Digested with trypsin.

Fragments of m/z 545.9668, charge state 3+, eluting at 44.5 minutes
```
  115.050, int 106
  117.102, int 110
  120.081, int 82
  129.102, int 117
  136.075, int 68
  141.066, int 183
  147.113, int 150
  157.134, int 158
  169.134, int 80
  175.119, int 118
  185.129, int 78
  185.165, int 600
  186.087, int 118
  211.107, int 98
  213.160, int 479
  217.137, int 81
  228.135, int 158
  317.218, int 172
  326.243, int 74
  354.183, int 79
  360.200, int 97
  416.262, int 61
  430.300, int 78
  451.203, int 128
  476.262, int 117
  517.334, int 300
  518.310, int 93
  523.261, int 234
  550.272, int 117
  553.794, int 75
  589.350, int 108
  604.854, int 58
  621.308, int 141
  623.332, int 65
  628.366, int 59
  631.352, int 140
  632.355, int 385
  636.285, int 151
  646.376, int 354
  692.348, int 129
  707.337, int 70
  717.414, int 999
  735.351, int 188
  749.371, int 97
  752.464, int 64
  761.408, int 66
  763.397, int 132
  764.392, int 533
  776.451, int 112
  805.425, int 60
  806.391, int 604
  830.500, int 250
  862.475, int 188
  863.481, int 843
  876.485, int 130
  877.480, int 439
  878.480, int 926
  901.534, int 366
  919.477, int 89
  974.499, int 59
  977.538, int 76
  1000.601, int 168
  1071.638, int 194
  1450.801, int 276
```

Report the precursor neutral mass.
In daltons, 1634.879, from (m/z − 1.00728) × 3.

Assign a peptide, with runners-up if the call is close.
GGAGGQHAVAIAESLGIK
Probability correct: 99%
Alternative assignments: none

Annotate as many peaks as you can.
y1 = 147.113; y3 = 317.218; y4 = 430.300; y5 = 517.334; y6 = 646.376; y7 = 717.414; y8 = 830.500; y9 = 901.534; y10 = 1000.601; y11 = 1071.638; y12++ = 604.854; y15 = 1450.801; b2 = 115.050; b3 = 186.087; b8 = 636.285; b9 = 735.351; b10 = 806.391; b11 = 919.477; y1-H2O = 129.102; y6-H2O = 628.366

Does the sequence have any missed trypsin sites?
None were missed.

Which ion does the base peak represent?
m/z 717.414 represents y7, namely the last 7 residues (AESLGIK), charge 1+.